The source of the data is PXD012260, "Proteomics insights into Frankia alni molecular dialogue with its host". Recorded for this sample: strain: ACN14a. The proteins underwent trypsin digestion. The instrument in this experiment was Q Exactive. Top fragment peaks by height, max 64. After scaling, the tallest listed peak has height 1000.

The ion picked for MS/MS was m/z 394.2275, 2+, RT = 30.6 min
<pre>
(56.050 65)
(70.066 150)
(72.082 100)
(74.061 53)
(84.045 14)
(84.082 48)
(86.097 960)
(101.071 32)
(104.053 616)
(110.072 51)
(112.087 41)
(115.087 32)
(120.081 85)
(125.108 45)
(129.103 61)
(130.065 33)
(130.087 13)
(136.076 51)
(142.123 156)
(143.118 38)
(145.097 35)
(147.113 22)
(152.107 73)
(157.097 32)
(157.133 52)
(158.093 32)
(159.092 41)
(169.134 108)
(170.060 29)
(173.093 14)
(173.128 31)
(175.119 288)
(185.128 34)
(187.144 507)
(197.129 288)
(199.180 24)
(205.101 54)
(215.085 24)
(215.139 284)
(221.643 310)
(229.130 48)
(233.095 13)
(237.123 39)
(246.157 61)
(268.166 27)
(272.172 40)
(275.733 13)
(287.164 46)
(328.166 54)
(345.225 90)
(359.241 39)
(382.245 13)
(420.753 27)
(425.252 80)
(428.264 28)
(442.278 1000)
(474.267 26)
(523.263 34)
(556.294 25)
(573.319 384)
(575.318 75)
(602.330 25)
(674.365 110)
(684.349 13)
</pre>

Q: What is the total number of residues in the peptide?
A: 7 residues long.

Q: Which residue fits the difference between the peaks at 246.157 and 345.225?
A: Measured gap 99.068 versus residue mass 99.068: a match to valine (V).

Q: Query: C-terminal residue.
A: Arginine (R)

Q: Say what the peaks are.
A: y1 (175.119); y2 (246.157); y3 (345.225); y4 (442.278); y4++ (221.643); y5 (573.319); y5++ (287.164); y6 (674.365); b2 (215.139); y1-NH3 (158.093); y2-NH3 (229.130); y4-NH3 (425.252); y5-NH3 (556.294); b2-H2O (197.129); b3-H2O (328.166); a2 (187.144); int TM-CO (205.101); int TM-H2O (215.085); int TM (233.095); int PVA (268.166); imm. P (70.066); imm. V (72.082); imm. T (74.061); imm. L/I (86.097); imm. M (104.053); imm. R-NH3 (112.087)

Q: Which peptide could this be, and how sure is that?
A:
1. LTMPVAR (high)

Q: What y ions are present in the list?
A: y1, y2, y3, y4, y5 and y6.

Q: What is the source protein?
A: Oxidoreductase (FRAAL3434, Q0RK80), residues 286 to 292.

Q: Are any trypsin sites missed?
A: Missed sites: 0.

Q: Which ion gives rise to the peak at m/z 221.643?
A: The peak at m/z 221.643 comes from y4++, that is, the last 4 residues (PVAR), charge 2+.